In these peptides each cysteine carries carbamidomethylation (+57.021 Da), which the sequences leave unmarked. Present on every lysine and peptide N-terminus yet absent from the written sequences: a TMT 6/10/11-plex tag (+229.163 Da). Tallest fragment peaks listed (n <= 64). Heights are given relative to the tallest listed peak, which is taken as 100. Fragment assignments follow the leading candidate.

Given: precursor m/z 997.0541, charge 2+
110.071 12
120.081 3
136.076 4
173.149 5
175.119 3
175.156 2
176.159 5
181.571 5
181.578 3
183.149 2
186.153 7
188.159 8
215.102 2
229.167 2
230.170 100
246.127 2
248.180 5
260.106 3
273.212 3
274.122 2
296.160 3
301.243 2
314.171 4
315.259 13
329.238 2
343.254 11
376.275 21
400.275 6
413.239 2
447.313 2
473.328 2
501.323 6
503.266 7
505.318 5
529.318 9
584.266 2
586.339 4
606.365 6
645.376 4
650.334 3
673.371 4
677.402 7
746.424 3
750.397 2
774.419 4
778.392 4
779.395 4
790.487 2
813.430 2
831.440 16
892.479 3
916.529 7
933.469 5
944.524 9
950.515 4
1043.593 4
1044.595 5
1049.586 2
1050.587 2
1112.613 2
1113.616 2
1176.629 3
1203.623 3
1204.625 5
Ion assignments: {"376.275": "y1", "505.318": "y2", "606.365": "y3", "677.402": "y4", "790.487": "y5", "950.515": "y6", "1049.586": "y7", "343.254": "b1", "400.275": "b2", "529.318": "b3", "586.339": "b4", "673.371": "b5", "774.419": "b6", "831.440": "b7", "944.524": "b8", "1043.593": "b9", "1203.623": "b10", "813.430": "b7-H2O", "315.259": "a1", "501.323": "a3", "645.376": "a5", "746.424": "a6", "916.529": "a8", "230.170": "tag ion", "1044.595": "b9 M+1", "1050.587": "y7 M+1", "1204.625": "b10 M+1"}
Suggested sequence: IGEGSTGIVCIATEK
Confidence in the match: almost certain
Alternative assignments: nothing close
Monoisotopic mass: 1992.0967 Da
Precursor error: -1.5 ppm
Explained intensity: 67%
Bonds covered: 14 of 14
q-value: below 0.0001
From protein: Serine/threonine-protein kinase PAK 5 (Pak5, Q8C015)
Residues: 455-469
Species: Mus musculus

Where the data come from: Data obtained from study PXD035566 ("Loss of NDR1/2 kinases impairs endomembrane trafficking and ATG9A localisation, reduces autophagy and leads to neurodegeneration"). Sample from Mus musculus. The study asks how loss of the kinases NDR1 and NDR2 in neurons affects brain proteostasis, endocytosis and autophagy. Hippocampi from five neuron-specific Ndr1/2 double knockout mice and five control littermates at postnatal day 20 were TMT 10-plex labelled and analysed for total proteome and phosphoproteome. Only two runs are deposited: one high-pH fraction of the total proteome acquired with two fragmentation methods. Sample details: strain: C57BL/6J background; material: hippocampus; time: postnatal day 20; extract: total proteome (phospho-enrichment flow-through), high-pH reversed-phase fraction; tmt mix: 5 control and 5 Ndr1/2 double knockout hippocampi; fraction: high-pH fraction 4. Protein cleavage by trypsin. Fragmentation: HCD; instrument: Orbitrap Eclipse.